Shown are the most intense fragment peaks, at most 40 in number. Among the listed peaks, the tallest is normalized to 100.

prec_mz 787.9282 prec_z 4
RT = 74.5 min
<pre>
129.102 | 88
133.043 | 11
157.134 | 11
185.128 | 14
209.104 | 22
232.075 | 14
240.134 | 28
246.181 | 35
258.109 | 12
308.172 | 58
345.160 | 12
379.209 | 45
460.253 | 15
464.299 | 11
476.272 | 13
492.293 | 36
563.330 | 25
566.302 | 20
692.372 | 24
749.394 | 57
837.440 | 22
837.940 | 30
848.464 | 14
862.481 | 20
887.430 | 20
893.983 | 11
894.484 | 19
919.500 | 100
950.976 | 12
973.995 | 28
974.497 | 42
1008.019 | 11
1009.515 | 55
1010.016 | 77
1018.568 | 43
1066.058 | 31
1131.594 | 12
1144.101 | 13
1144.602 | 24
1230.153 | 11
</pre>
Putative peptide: VAHALAEGLGVIAC[+57.0215]IGEKLDEREAGITEKV
How sure: near certain
Modifications: carbamidomethylation on C14; Molecular formula: C136H230N38O45S; Precursor error: +7.6 ppm; Explained intensity: 84%; From protein: Triosephosphate isomerase (TPI1, P60174); Position in protein: 114-143; Organism: Homo sapiens; Precursor neutral mass: 3147.684 Da
Assigned peaks:
246.181	y2
476.272	y4
1131.594	y10
566.302	y10 2+
837.440	y15 2+
893.983	y16 2+
973.995	y17 2+
1009.515	y18 2+
1066.058	y19 2+
1144.101	y21 2+
308.172	b3
379.209	b4
492.293	b5
563.330	b6
692.372	b7
749.394	b8
862.481	b9
919.500	b10
460.253	b10 2+
1018.568	b11
464.299	a5
157.134	AL-CO internal
185.128	AL internal
209.104	AH internal
232.075	AC[+57.0215] internal
258.109	AEG internal
345.160	IAC[+57.0215] internal
133.043	C(cam) immonium
837.940	y15 2+ iso1
894.484	y16 2+ iso1
974.497	y17 2+ iso1
1010.016	y18 2+ iso1
1144.602	y21 2+ iso1

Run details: The material is from Homo sapiens. Recorded for this sample: clinical group: histologically normal; time: adult; material: natural killer cells; extract: basic reversed-phase peptide fractionation; method: basic reversed-phase fractionation, LTQ Orbitrap Elite; fraction: 13. Fragmentation was done with HCD.